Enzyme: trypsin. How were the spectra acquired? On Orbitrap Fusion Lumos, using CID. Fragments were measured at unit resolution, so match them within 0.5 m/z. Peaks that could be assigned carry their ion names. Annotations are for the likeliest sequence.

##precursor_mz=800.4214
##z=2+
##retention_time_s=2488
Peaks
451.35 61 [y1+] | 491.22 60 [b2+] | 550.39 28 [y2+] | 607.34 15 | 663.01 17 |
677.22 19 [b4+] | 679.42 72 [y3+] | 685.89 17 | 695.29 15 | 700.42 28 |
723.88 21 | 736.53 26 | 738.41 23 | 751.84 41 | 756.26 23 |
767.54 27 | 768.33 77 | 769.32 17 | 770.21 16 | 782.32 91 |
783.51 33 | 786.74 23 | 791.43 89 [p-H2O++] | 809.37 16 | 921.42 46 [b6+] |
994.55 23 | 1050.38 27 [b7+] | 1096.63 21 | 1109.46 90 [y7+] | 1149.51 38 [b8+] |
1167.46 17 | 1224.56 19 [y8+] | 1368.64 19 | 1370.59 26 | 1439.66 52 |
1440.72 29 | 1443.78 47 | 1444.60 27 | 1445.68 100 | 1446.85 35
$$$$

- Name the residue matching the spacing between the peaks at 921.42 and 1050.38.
  For a gap of 128.96, the match is glutamate (E), with residue mass 129.04.

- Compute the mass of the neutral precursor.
  1598.828 Da, found by subtracting 1.00728 from the m/z and multiplying the difference by 2.

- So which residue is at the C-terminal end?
  K, that is, lysine.

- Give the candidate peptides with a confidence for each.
  - (tmtpro)-ADGEEDEVK(tmtpro) (0.99)

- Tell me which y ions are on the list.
  y1, y2, y3, y7 and y8.

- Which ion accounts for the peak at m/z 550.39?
  m/z 550.39 is due to y2+, that is, the last 2 residues (VK), charge 1+.

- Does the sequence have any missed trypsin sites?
  None.